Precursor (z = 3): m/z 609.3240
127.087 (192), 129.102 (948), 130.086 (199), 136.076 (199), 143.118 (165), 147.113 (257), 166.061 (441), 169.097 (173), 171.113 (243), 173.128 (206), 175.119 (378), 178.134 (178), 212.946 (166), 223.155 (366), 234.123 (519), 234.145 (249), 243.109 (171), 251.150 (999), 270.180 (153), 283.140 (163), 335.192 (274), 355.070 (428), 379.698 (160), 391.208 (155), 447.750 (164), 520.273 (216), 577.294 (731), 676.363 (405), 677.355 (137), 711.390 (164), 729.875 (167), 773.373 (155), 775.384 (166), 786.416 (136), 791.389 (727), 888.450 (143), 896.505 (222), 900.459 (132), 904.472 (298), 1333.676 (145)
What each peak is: 129.10 y1-H2O+ | 130.09 y1-NH3+ | 147.11 y1+ | 169.10 internal PA | 223.16 a2+ | 234.15 y2+ | 243.11 internal GGGA | 251.15 b2+ | 283.14 internal PAN | 335.19 y3+ | 379.70 b8-NH3++ | 520.27 y6+ | 577.29 y7+ | 676.36 y8+ | 773.37 y9-H2O+ | 791.39 y9+ | 904.47 y10+ | 1333.68 y14+
Top candidate: LHGGKPANFLDVGGGATSK
Chance of being right: 99%
Mods: none; Elemental formula: C80H128N24O25; Theoretical neutral mass: 1824.9482 Da; Intensity explained: 58%; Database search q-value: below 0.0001; From protein: Succinate--CoA ligase [ADP-forming] subunit beta, mitochondrial (DPMN_137874, A0A9D4G698); Position in protein: 323-341; Taxon: Dreissena polymorpha; Order taken from the database: L1-H2, G3-K5, P6-F9, G14-A16

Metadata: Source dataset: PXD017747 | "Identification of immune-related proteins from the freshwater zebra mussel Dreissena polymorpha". Species sampled: Dreissena polymorpha. Peptides were produced with trypsin as the protease. MS instrument: Q Exactive HF.